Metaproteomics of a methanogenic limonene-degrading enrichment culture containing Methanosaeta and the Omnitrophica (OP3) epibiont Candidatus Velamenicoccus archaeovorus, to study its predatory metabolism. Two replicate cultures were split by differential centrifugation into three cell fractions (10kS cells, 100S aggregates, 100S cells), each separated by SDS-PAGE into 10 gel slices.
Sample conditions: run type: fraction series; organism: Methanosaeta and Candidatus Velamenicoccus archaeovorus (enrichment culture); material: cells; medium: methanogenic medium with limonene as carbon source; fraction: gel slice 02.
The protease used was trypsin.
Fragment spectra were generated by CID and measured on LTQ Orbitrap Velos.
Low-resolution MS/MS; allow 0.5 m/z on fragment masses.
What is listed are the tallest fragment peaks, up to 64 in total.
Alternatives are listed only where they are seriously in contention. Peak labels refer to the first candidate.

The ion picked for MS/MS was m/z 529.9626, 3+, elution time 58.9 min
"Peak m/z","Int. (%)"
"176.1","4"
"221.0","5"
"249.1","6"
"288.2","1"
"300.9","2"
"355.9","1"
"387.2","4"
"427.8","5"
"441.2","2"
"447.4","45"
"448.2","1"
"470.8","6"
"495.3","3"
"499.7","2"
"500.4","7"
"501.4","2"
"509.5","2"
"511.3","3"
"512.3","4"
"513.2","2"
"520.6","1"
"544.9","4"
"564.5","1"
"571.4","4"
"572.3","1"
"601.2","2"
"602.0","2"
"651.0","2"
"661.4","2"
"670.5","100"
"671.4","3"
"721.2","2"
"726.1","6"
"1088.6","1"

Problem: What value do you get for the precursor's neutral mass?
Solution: Neutral mass: 1586.866 Da; formula: (m/z − 1.00728) × 3.

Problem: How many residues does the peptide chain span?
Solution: The peptide is 14 residues long.

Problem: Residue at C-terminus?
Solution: Arginine [R].

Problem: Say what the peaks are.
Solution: a2 at 221.0 | b2 at 249.1 | y2 at 288.2 | y3 at 387.2 | y12^3 at 447.4 | y9^2 at 499.7 | y4 at 500.4 | y4+i at 501.4 | b9^2 at 509.5 | b10^2 at 544.9 | y5 at 571.4 | y5+i at 572.3 | b12^2 at 651.0 | y12^2 at 670.5 | b10 at 1088.6

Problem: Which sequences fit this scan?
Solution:
- FTPDEAKDLAIVLR: 0.99

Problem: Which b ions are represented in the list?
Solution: b2, b9, b10 and b12.

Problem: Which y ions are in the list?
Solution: y2, y3, y4, y5, y9 and y12.

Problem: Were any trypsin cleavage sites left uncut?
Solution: The missed-cleavage count is 1, with no cut after K7.